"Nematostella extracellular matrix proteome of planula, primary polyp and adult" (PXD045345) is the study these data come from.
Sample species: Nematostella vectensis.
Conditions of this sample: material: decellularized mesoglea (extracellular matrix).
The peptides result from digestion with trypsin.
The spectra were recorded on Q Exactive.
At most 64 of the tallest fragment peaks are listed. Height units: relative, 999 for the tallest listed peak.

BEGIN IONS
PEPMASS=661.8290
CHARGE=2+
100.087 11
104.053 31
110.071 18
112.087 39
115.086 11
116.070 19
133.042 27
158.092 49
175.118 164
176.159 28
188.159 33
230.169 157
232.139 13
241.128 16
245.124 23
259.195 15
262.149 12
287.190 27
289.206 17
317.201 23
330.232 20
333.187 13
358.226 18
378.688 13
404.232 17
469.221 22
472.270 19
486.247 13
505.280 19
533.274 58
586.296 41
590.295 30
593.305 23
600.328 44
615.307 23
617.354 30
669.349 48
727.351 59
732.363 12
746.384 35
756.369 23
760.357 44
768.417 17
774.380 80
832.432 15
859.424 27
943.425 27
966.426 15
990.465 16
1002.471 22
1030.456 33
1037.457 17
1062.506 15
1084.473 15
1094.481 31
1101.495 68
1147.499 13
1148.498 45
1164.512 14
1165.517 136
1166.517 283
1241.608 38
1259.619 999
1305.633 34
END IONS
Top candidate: (+229.16)-GANQC(+57.02)VMASR, probability 99%
Modified residues: a TMT 6/10/11-plex tag on the N-terminus and carbamidomethylation on C5; Elemental formula: C49[13C]4H92N17[15N]O17S2; Calculated monoisotopic mass: 1321.6434 Da; Intensity explained: 23%; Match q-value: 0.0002; Protein match: Ribokinase (NEMVEDRAFT_v1g199933, A7RP08); Neutral mass: 1321.643 Da
Identified fragments: y1 at 175.118, whole tag at 230.169, y1-NH3 at 158.092, b5 at 760.357, b4 at 600.328, immonium R-NH3 at 112.087, immonium M at 104.053, b6 at 859.424, b1 at 287.190, immonium C(cam) at 133.042, y2-NH3 at 245.124, a2 at 330.232, b3 at 472.270, b2 at 358.226, b7 at 990.465, a1 at 259.195, y3 at 333.187, y2 at 262.149, a5 at 732.363